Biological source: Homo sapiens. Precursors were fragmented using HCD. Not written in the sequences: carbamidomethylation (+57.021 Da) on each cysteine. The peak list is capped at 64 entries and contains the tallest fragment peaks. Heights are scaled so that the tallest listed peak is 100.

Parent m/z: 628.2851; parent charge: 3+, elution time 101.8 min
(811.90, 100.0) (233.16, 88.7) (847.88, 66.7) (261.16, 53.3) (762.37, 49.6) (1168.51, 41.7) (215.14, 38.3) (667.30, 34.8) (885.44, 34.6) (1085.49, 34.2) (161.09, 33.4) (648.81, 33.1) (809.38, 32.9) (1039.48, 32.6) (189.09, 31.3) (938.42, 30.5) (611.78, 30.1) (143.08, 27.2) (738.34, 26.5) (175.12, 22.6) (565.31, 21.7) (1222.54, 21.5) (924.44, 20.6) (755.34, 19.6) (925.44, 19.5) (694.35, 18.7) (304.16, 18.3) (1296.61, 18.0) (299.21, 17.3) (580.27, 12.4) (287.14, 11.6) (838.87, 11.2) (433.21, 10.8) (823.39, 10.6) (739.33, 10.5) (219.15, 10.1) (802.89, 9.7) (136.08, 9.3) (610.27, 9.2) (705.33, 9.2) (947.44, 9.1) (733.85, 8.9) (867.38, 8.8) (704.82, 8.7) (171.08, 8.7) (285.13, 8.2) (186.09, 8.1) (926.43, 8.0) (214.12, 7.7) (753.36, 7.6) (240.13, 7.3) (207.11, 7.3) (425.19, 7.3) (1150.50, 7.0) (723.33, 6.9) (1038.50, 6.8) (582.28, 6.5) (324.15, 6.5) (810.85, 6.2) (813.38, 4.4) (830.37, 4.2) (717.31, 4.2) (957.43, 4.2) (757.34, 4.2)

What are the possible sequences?
STGQTWHFEAASFEER
ID confidence: 0.99

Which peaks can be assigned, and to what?
161.09 -> a2 | 171.08 -> b2-18 | 175.12 -> y1 | 189.09 -> b2 | 287.14 -> y2-17 | 304.16 -> y2 | 425.19 -> internal TWH | 433.21 -> y3 | 580.27 -> y4 | 611.78 -> y10^2 | 667.30 -> y5 | 704.82 -> y11^2 | 717.31 -> b13-17^2 | 738.34 -> y6 | 755.34 -> y12^2 | 809.38 -> y7 | 810.85 -> y13-17^2 | 838.87 -> y14-18^2 | 847.88 -> y14^2 | 938.42 -> y8 | 1085.49 -> y9 | 1222.54 -> y10

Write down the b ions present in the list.
b2.

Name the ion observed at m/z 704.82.
The annotation at m/z 704.82 is y11^2, which stands for the last 11 residues (WHFEAASFEER), charge 2+.

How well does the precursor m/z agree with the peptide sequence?
Calculated m/z: 628.2833; error: +2.8 ppm.

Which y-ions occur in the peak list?
y1, y2, y3, y4, y5, y6, y7, y8, y9, y10, y11, y12 and y14.